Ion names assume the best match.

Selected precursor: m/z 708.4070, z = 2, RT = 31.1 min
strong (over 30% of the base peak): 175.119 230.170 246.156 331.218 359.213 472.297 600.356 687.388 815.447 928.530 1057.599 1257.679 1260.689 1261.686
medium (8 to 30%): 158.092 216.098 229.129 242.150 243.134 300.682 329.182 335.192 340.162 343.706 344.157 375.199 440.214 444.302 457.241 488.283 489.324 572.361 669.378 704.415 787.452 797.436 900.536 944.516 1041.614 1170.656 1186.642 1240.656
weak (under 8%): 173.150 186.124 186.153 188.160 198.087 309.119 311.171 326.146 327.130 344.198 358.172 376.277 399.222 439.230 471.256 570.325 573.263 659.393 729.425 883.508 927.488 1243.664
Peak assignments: {"175.119": "y1", "246.156": "y2", "375.199": "y3", "488.283": "y4", "729.425": "y6", "944.516": "y8", "1057.599": "y9", "359.213": "b1", "472.297": "b2", "600.356": "b3", "687.388": "b4", "815.447": "b5", "928.530": "b6", "1041.614": "b7", "1170.656": "b8", "158.092": "y1-NH3", "229.129": "y2-NH3", "358.172": "y3-NH3", "471.256": "y4-NH3", "927.488": "y8-NH3", "669.378": "b4-H2O", "797.436": "b5-H2O", "331.218": "a1", "444.302": "a2", "572.361": "a3", "659.393": "a4", "787.452": "a5", "900.536": "a6", "198.087": "int QS-H2O", "216.098": "int QS", "242.150": "int LQ", "243.134": "int LE", "311.171": "int LQS-H2O", "326.146": "int QSQ-H2O", "329.182": "int LQS", "344.157": "int QSQ", "457.241": "int LQSQ", "230.170": "tag ion"}
Best hit: (tmt)-ELQSQILEAR
Probability correct: 0.99
Other contenders: none found
Mods: a TMT 6/10/11-plex tag on the N-terminus; Formula: C58[13C]4H107N16[15N]O20; Calculated monoisotopic mass: 1414.7983 Da; Precursor mass error: +0.8 ppm; Bonds covered: 9 of 9; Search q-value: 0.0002; Measured neutral mass: 1414.799 Da; Order not fixed by the main ion series: none

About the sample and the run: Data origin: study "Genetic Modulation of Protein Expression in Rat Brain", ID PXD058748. Sample: Rattus norvegicus. Experimental condition: material: whole brain. Peptides were generated by digestion with trypsin. MS2 spectra: HCD, acquired on Orbitrap Fusion.